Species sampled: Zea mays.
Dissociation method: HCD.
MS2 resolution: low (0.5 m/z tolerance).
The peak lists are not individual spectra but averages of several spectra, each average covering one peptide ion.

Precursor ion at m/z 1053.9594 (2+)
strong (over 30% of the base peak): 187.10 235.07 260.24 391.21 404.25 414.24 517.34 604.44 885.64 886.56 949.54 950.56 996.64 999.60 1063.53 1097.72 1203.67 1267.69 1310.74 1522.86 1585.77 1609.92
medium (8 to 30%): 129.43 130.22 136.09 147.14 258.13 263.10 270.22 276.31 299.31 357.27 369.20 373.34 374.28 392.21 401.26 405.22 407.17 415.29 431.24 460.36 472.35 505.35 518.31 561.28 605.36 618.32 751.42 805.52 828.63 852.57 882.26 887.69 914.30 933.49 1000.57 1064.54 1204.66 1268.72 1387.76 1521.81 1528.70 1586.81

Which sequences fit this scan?
1. MMQMGGGFGFNPTM[Oxidation]SLGAEK (prob. 99%)

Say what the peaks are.
147.14: y1 | 276.31: y2 | 404.25: y4 | 517.34: y5 | 604.44: y6 | 751.42: y7 | 852.57: y8 | 949.54: y9 | 1063.53: y10 | 1267.69: y12 | 1528.70: y15 | 1585.77: y16 | 263.10: b2 | 391.21: b3 | 258.13: y2-H2O | 505.35: b4-NH3 | 561.28: b5-H2O | 618.32: b6-H2O | 235.07: a2 | 392.21: b3 isotope | 405.22: y4 isotope | 605.36: y6 isotope | 950.56: y9 isotope | 1064.54: y10 isotope | 1268.72: y12 isotope | 1586.81: y16 isotope

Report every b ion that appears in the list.
b2 and b3.